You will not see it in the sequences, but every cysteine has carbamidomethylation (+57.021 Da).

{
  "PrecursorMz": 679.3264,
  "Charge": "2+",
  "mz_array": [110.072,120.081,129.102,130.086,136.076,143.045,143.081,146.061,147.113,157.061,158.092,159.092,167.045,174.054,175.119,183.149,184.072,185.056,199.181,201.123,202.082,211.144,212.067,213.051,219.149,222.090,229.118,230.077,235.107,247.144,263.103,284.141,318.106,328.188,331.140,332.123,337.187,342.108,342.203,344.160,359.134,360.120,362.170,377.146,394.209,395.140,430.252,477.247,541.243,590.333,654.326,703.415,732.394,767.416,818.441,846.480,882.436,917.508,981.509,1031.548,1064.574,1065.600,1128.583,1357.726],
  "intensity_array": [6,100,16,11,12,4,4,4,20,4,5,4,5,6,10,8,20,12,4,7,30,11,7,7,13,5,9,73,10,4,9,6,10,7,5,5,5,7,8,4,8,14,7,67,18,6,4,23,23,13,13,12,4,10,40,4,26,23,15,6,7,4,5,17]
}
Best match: NDFVDLIM(+15.99)GW(+3.99)K - highly likely
Molecular formula: C61H92N14O19S
Matched intensity: 77%
Bonds covered: 9 of 10
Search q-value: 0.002
Residues whose order the peaks leave open: N1-D2
Interpreted peaks:
immonium F	120.08
y1-H2O	129.10
y1-NH3	130.09
y1	147.11
immonium W	159.09
internal DL-CO	201.12
a2	202.08
b2-H2O	212.07
b2-NH3	213.05
internal FV-CO	219.15
internal DL	229.12
b2	230.08
internal DF-CO	235.11
internal FV	247.14
internal DF	263.10
internal VDL	328.19
y2	337.19
internal DLI	342.20
b3-H2O	359.13
b3-NH3	360.12
internal DFV	362.17
b3	377.15
y3	394.21
internal M(+15.99)GW(+3.99)	395.14
y4-CH4SO	477.25
y4	541.24
y5-CH4SO	590.33
y5	654.33
y6-CH4SO	703.42
y6	767.42
y7-CH4SO	818.44
y7	882.44
y8-CH4SO	917.51
y8	981.51
y9-CH4SO	1064.57
y9	1128.58

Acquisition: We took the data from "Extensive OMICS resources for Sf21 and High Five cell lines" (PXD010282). Organisms in this study: Spodoptera frugiperda and Trichoplusia ni. enzyme=trypsin. Processing: isotope clusters collapsed and converted to charge 1; other peaks left as measured.